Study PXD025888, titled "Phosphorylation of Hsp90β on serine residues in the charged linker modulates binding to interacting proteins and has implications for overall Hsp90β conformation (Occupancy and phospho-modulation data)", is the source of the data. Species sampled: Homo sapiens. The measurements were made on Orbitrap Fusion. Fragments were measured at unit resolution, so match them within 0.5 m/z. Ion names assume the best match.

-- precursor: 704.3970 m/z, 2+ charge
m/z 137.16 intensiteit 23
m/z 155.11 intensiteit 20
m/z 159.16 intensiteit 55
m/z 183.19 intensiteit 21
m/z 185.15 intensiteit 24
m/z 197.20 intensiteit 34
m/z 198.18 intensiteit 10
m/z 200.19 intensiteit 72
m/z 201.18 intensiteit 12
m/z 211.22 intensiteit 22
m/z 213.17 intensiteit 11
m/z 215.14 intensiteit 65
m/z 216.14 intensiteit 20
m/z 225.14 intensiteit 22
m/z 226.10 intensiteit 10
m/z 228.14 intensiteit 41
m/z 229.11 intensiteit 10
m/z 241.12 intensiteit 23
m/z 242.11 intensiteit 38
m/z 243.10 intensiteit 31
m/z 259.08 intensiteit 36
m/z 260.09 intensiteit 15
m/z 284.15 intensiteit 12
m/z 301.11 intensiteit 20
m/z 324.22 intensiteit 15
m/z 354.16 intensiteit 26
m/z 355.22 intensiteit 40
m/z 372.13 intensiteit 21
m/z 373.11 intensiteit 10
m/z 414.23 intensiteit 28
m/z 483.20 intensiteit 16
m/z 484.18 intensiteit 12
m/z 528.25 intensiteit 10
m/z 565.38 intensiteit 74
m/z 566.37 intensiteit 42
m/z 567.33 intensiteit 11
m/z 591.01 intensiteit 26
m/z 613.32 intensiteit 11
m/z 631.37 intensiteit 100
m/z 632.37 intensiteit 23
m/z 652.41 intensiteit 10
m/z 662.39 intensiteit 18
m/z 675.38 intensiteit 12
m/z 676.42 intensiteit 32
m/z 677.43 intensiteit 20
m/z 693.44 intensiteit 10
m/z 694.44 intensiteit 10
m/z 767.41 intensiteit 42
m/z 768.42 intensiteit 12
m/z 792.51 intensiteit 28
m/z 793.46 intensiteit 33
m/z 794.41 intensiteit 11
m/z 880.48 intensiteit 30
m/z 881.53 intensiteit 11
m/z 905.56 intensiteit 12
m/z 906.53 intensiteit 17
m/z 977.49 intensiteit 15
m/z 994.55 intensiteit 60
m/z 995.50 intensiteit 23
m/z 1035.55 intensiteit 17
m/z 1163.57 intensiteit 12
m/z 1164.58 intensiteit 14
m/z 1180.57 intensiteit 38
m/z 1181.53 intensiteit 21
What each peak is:
  159.16 imm. W
  185.15 y1+
  200.19 a2+
  228.14 b2+
  414.23 b3+
  528.25 b4+
  591.01 y9++
  613.32 y5-H2O+ or a5+
  631.37 y5+
  632.37 y5+ 13C
  767.41 y6+
  768.42 y6+ 13C
  880.48 y7+
  881.53 y7+ 13C
  977.49 y8-NH3+
  994.55 y8+
  995.50 y8+ 13C
  1180.57 y9+
  1181.53 y9+ 13C
Proposed sequence: NLWNLK[Label:13C(6)15N(2)]PFTTR[Label:13C(6)15N(4)], near certain, 99%
Mods: a heavy SILAC label on K6 and a heavy SILAC label on R11 | Explained intensity: 40% | Bond coverage: 6 of 10 | Protein match: Signal transducer and activator of transcription 5A (STAT5A, P42229) | Position in protein: 639-649 | Protein's organism: Homo sapiens | Neutral mass: 1406.779 Da